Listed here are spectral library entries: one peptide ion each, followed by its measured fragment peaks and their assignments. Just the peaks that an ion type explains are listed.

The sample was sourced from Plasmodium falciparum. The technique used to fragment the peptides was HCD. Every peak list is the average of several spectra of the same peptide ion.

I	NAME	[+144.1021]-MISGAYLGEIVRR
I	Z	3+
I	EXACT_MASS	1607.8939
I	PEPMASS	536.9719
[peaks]
mass 136.076 rel_int 100 label Imm-Y, mass 145.109 rel_int 51 label tag ion, mass 158.093 rel_int 7 label y1-NH3, mass 171.113 rel_int 11 label int. LG, mass 175.119 rel_int 81 label y1, mass 201.124 rel_int 9 label int. IS, mass 216.098 rel_int 12 label int. SGA, mass 248.155 rel_int 17 label a1
mass 258.145 rel_int 11 label int. ISG, mass 272.190 rel_int 20 label y4^2, mass 276.151 rel_int 47 label b1, mass 300.156 rel_int 9 label int. LGE, mass 365.222 rel_int 12 label y6^2, mass 379.162 rel_int 9 label int. SGAY, mass 389.235 rel_int 12 label b2, mass 413.264 rel_int 11 label y3-NH3
mass 421.765 rel_int 14 label y7^2, mass 430.288 rel_int 9 label y3, mass 476.268 rel_int 7 label b3, mass 503.297 rel_int 11 label y8^2, mass 515.278 rel_int 10 label b4-H2O, mass 526.347 rel_int 14 label y4-NH3, mass 530.969 rel_int 7 label prec-H2O^3, mass 533.288 rel_int 29 label b4
mass 538.815 rel_int 6 label y9^2, mass 543.373 rel_int 11 label y4, mass 567.326 rel_int 21 label y10^2, mass 576.331 rel_int 11 label a5, mass 604.326 rel_int 88 label b5, mass 610.842 rel_int 75 label y11^2, mass 655.390 rel_int 9 label y5-NH3, mass 667.384 rel_int 86 label y12^2
mass 712.411 rel_int 57 label y6-NH3, mass 717.900 rel_int 10 label b12^2, mass 729.438 rel_int 28 label y6, mass 739.393 rel_int 10 label a6, mass 767.389 rel_int 31 label b6, mass 825.496 rel_int 18 label y7-NH3, mass 842.522 rel_int 9 label y7, mass 988.560 rel_int 7 label y8-NH3
mass 1203.652 rel_int 10 label y11-NH3
Confidence: 0.99

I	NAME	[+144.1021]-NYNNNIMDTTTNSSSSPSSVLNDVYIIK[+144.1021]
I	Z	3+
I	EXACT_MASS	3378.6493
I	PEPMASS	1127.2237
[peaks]
mass 136.076 rel_int 29 label Imm-Y, mass 145.108 rel_int 12 label tag ion, mass 157.097 rel_int 7 label int. SP-CO, mass 167.081 rel_int 8 label int. SP-H2O, mass 184.072 rel_int 8 label int. NS-H2O, mass 185.092 rel_int 18 label int. SP, mass 200.139 rel_int 6 label int. NI-CO, mass 202.082 rel_int 13 label int. NS
mass 216.098 rel_int 9 label int. TN, mass 217.082 rel_int 5 label int. DT, mass 228.135 rel_int 12 label int. NI, mass 229.093 rel_int 14 label int. NN, mass 230.077 rel_int 9 label int. ND, mass 254.114 rel_int 18 label int. SSP-H2O, mass 259.152 rel_int 12 label b1, mass 272.124 rel_int 10 label int. SSP
mass 291.215 rel_int 100 label y1, mass 329.146 rel_int 11 label int. NDV, mass 342.177 rel_int 5 label int. NNI, mass 343.161 rel_int 11 label int. LND, mass 371.193 rel_int 8 label int. PSSV, mass 404.300 rel_int 67 label y2, mass 422.215 rel_int 6 label b2, mass 492.210 rel_int 6 label int. NDVY
mass 517.384 rel_int 32 label y3, mass 536.259 rel_int 14 label b3, mass 650.302 rel_int 21 label b4, mass 651.298 rel_int 7 label b4 isotope, mass 680.448 rel_int 43 label y4, mass 747.318 rel_int 9 label b5-NH3, mass 779.516 rel_int 19 label y5, mass 849.435 rel_int 11 label a6
mass 860.400 rel_int 9 label b6-NH3, mass 877.430 rel_int 65 label b6, mass 894.543 rel_int 11 label y6, mass 1008.471 rel_int 22 label b7, mass 1008.583 rel_int 20 label y7, mass 1106.471 rel_int 6 label b8-NH3, mass 1121.671 rel_int 25 label y8, mass 1123.497 rel_int 25 label b8
mass 1224.544 rel_int 7 label b9, mass 1491.857 rel_int 15 label y12
Confidence: 0.99

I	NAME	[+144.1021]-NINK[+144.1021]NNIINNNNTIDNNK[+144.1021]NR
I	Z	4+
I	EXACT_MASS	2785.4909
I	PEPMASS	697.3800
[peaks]
mass 145.109 rel_int 20 label tag ion, mass 175.120 rel_int 16 label y1, mass 200.139 rel_int 8 label int. IN-CO, mass 216.099 rel_int 12 label int. NT, mass 228.134 rel_int 9 label int. IN, mass 229.094 rel_int 19 label int. NN, mass 230.076 rel_int 8 label int. DN, mass 259.153 rel_int 17 label b1
mass 379.740 rel_int 7 label b4^2, mass 395.229 rel_int 34 label y5^2, mass 436.766 rel_int 12 label b5^2, mass 485.270 rel_int 7 label b6-NH3^2, mass 493.787 rel_int 100 label b6^2, mass 550.331 rel_int 46 label b7^2, mass 606.872 rel_int 15 label b8^2, mass 616.827 rel_int 7 label y9^2
mass 663.894 rel_int 12 label b9^2, mass 675.402 rel_int 7 label y4, mass 693.127 rel_int 28 label prec-NH3^4, mass 693.376 rel_int 36 label prec-NH3^4 isotope, mass 693.629 rel_int 29 label prec-NH3^4 2nd isotope, mass 720.909 rel_int 7 label b10^2, mass 730.872 rel_int 11 label y11^2, mass 779.375 rel_int 10 label y12-NH3^2
mass 787.895 rel_int 25 label y12^2, mass 789.455 rel_int 16 label y5, mass 843.454 rel_int 10 label y19^3, mass 844.437 rel_int 27 label y13^2, mass 887.442 rel_int 9 label y6-NH3, mass 904.475 rel_int 25 label y6, mass 1017.560 rel_int 11 label y7
Confidence: 0.99

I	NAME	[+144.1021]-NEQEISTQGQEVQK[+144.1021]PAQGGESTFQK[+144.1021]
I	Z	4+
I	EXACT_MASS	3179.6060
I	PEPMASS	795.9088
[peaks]
mass 145.109 rel_int 32 label tag ion, mass 171.077 rel_int 10 label int. ST-H2O, mass 186.088 rel_int 16 label int. QG, mass 189.087 rel_int 8 label int. ST, mass 212.104 rel_int 6 label int. TQ-H2O, mass 226.083 rel_int 5 label int. GGE-H2O, mass 228.135 rel_int 5 label int. VQ, mass 230.114 rel_int 12 label int. TQ
mass 244.094 rel_int 6 label int. GGE, mass 258.109 rel_int 8 label int. EQ, mass 259.153 rel_int 14 label b1, mass 291.216 rel_int 65 label y1, mass 297.120 rel_int 8 label int. GQE-H2O, mass 297.156 rel_int 7 label int. PAQ, mass 315.131 rel_int 9 label int. GQE, mass 388.196 rel_int 14 label b2
mass 401.264 rel_int 18 label y2-H2O, mass 402.247 rel_int 20 label y2-NH3, mass 414.205 rel_int 6 label int. GQEV, mass 419.275 rel_int 18 label y2, mass 500.333 rel_int 8 label int. VQK[+144.1021], mass 516.255 rel_int 30 label b3, mass 566.344 rel_int 23 label y3, mass 617.302 rel_int 10 label a4
mass 629.377 rel_int 8 label int. EVQK[+144.1021], mass 645.298 rel_int 100 label b4, mass 667.392 rel_int 11 label y4, mass 668.386 rel_int 6 label y4 isotope, mass 730.390 rel_int 5 label a5, mass 754.425 rel_int 18 label y5, mass 758.383 rel_int 54 label b5, mass 783.433 rel_int 15 label y12^2
mass 827.405 rel_int 19 label b6-H2O, mass 838.456 rel_int 7 label y13-H2O^2, mass 838.951 rel_int 16 label y13-NH3^2, mass 845.415 rel_int 15 label b6, mass 896.996 rel_int 13 label y14^2, mass 928.453 rel_int 9 label b7-H2O, mass 940.492 rel_int 7 label y7, mass 944.494 rel_int 7 label b14^2
mass 961.518 rel_int 10 label y15^2, mass 997.511 rel_int 17 label y8, mass 1054.058 rel_int 8 label y17^2, mass 1293.660 rel_int 20 label y11
Confidence: 0.99